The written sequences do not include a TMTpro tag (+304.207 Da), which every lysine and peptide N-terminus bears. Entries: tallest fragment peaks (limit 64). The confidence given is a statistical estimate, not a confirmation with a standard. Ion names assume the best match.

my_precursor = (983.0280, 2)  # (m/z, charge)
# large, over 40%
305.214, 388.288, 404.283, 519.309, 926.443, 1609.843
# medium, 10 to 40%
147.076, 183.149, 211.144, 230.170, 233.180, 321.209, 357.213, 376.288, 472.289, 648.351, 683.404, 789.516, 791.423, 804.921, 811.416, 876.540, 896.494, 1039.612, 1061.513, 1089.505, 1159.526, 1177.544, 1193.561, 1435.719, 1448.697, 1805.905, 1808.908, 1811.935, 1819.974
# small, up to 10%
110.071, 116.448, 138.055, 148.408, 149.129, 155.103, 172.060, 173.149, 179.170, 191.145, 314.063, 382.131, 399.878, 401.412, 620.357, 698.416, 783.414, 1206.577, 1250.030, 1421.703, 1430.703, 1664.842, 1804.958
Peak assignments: 305.214 [intact tag], 404.283 [b1], 519.309 [b2], 926.443 [b5], 376.288 [a1], 648.351 [b3], 357.213 [y3], 1089.505 [b6], 811.416 [b4], 789.516 [y4], 804.921 [b8++], 147.076 [y1], 876.540 [y5], 1061.513 [a6], 683.404 [internal-YSK], 1039.612 [y6], 620.357 [a3]
Best hit: VDEYDYSKPIQ [secure]
Modified residues: only the fixed ones | Theoretical neutral mass: 1964.0388 Da | Mass error: +1.3 ppm | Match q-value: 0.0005 | Protein: Succinate dehydrogenase [ubiquinone] flavoprotein subunit, mitochondrial (Sdha, Q8K2B3) | Location: 601-611 | Precursor neutral mass: 1964.041 Da | Termini: one end was not made by the enzyme

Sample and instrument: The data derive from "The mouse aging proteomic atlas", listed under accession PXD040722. Taxon: Mus musculus. Sample details: strain: C57BL/6J; genotype: wild type; mixed in run: ages 6, 15, 24 and 30 months. The digesting enzyme was trypsin. Run on Orbitrap Fusion Lumos.